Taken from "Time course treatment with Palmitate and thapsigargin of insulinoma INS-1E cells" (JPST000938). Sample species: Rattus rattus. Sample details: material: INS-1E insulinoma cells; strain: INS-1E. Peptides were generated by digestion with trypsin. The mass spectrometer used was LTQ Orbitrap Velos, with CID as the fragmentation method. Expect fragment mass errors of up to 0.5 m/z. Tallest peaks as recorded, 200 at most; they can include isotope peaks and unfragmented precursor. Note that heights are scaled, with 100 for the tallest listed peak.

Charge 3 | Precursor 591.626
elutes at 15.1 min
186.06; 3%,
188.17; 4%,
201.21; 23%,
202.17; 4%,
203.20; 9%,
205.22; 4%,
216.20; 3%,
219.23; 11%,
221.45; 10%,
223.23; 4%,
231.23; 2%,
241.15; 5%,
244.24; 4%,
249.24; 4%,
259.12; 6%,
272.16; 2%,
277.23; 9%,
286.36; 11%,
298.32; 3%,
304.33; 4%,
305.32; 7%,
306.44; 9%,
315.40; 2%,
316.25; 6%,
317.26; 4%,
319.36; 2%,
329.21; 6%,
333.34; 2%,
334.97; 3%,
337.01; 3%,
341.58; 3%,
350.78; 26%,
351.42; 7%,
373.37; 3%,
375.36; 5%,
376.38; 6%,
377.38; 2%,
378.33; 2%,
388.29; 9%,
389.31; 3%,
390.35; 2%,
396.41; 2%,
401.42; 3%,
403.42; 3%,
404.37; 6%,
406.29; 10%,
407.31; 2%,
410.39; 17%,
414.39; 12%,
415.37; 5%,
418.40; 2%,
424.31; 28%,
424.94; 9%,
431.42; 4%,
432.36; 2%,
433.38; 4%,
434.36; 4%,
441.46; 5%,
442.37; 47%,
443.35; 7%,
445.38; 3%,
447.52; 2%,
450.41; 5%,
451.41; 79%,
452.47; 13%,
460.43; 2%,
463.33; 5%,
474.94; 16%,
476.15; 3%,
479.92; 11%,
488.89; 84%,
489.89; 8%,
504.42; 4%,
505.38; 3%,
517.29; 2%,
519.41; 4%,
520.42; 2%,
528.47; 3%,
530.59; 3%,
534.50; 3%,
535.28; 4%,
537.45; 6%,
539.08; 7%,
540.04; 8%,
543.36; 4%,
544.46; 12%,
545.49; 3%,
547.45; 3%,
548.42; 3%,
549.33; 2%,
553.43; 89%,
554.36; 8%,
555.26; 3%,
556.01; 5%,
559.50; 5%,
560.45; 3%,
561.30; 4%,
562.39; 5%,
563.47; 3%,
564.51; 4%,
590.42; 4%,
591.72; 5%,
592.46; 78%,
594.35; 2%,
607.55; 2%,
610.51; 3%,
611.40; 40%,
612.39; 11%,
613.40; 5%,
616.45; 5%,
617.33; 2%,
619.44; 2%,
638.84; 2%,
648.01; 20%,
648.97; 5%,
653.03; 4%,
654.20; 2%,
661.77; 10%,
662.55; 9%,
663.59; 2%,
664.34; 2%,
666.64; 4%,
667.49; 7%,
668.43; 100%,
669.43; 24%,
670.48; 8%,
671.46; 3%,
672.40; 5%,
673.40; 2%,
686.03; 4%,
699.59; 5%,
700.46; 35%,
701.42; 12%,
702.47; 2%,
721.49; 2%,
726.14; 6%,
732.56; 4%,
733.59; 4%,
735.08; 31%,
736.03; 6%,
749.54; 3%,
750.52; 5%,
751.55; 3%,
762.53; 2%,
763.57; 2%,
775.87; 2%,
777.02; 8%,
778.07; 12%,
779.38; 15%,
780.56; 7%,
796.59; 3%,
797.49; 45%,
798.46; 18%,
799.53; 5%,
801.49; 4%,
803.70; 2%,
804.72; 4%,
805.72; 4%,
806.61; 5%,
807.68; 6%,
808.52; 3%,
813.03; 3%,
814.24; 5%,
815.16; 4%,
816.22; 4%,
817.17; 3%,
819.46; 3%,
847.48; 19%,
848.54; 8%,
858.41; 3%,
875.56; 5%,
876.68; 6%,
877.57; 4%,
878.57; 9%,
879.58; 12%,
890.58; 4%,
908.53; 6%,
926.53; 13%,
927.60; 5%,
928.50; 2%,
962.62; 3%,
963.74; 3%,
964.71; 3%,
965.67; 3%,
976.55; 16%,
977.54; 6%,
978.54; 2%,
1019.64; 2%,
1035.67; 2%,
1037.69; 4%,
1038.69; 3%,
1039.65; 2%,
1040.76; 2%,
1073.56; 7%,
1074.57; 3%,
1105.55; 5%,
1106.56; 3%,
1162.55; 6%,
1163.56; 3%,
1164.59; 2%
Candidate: [iTRAQ8plex]-HEEFEEGC[Carbamidomethyl]K[iTRAQ8plex]
ID confidence: 99%
Runners-up: none
Modifications: an iTRAQ 8-plex tag on the N-terminus, carbamidomethylation on C8 and an iTRAQ 8-plex tag on K9; Intensity explained: 49%; Backbone bonds with an ion: 8 of 8; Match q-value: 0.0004; Order taken from the database: none
Labelled peaks: 451.41 = y1, 611.40 = y2, 306.44 = y2++, 668.43 = y3, 797.49 = y4, 926.53 = y5, 1073.56 = y6, 442.37 = b1, 286.36 = b2++, 700.46 = b3, 350.78 = b3++, 847.48 = b4, 424.31 = b4++, 976.55 = b5, 488.89 = b5++, 1105.55 = b6, 553.43 = b6++, 1162.55 = b7, 661.77 = b8++, 479.92 = b5-H2O++, 544.46 = b6-H2O++, 414.39 = a1, 443.35 = b1 M+1, 452.47 = y1 M+1, 612.39 = y2 M+1, 669.43 = y3 M+1, 701.42 = b3 M+1, 798.46 = y4 M+1, 848.54 = b4 M+1, 927.60 = y5 M+1, 977.54 = b5 M+1, 1074.57 = y6 M+1, 1106.56 = b6 M+1, 1163.56 = b7 M+1